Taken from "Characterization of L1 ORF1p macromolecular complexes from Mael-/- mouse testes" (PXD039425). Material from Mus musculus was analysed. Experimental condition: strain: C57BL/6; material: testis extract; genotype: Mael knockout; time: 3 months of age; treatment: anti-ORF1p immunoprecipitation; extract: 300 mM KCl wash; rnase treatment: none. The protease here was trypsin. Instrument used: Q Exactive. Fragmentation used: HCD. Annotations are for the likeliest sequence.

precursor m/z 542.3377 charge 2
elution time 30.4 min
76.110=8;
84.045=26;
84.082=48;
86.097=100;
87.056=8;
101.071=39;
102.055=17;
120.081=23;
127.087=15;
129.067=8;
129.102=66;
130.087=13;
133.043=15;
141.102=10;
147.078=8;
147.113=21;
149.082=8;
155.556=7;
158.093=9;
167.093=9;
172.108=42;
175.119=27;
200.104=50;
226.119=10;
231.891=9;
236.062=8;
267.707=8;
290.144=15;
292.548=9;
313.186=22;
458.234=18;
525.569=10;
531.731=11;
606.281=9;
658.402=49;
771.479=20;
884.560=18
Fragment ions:
175.119  y1 +R
658.402  y7
771.479  y8 +L
884.560  y9 +L
129.067  b1 +[Carbamidomethyl]-A
200.104  b2 +A
313.186  b3 +L
158.093  y1-17
101.071  a1
172.108  a2
84.082  immonium K-17
86.097  immonium L/I
Rank 1: [Carbamidomethyl]-AALLGAGGLKR [likely]
Observed mass: 1082.661 Da